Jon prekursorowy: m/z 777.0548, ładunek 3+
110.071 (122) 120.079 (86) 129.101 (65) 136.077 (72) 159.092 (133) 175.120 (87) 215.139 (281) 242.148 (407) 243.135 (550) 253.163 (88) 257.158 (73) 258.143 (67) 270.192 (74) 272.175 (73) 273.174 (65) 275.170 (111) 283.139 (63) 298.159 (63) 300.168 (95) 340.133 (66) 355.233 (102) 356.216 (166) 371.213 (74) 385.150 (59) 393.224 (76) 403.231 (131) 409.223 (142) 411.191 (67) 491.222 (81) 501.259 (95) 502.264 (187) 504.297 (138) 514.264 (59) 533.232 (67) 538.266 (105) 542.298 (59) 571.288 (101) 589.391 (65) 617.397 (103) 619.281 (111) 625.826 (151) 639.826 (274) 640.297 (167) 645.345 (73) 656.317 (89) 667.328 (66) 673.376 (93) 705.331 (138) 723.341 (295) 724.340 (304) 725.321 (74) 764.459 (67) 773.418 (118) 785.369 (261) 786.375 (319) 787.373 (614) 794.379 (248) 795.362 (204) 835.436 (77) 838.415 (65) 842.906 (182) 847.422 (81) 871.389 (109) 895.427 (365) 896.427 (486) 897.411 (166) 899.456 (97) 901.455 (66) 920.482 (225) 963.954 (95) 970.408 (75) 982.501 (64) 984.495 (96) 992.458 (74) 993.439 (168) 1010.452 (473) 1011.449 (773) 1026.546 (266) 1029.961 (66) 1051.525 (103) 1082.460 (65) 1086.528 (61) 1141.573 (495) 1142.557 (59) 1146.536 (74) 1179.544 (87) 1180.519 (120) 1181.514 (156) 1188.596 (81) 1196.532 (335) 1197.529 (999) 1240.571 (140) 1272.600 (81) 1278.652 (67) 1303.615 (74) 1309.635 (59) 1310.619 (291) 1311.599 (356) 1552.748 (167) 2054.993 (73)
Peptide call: IRPHIFFDDHMFQIEGAQK [very high, 99%]
Elemental formula: C107H157N29O28S
Monoisotopic mass: 2328.1474 Da
Error: -2.1 ppm
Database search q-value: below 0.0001
Order not fixed by the main ion series: I1-R2, P3-H4, F7-D8, G16-A17, Q18-K19
Marked peaks:
275.170 y2+ +QK
403.231 y4+ +GA
645.345 y6+ +IE
773.418 y7+ +Q
920.482 y8+ +F
1051.525 y9+ +M
1188.596 y10+ +H
1303.615 y11+ +D
270.192 b2+ +IR
504.297 b4+ +PH
617.397 b5+ +I
764.459 b6+ +F
1026.546 b8+ +FD
1141.573 b9+ +D
571.288 b9++
1278.652 b10+ +H
639.826 b10++
705.331 b11++ +M
842.906 b13++ +FQ
899.456 b14++ +I
963.954 b15++ +E
2054.993 b17+ +GA
129.101 y1-H2O+
257.158 y2-H2O+
258.143 y2-NH3+
514.264 y5-H2O+
253.163 b2-NH3+
175.120 b3-H2O++
589.391 a5+
110.071 imm(H)
120.079 imm(F)

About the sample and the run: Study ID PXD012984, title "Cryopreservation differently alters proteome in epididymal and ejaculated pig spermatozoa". The origin of the sample is Sus scrofa domesticus. Sperm pellets extracted in urea/thiourea/CHAPS buffer, cleaned by 1D SDS-PAGE, in-gel trypsin digestion; nanoLC C18 180 min gradient on TripleTOF 5600, data-dependent acquisition for the spectral library and SWATH for quantification. Sample conditions: material: spermatozoa. The digestion used trypsin. What were the spectra measured on? TripleTOF 5600.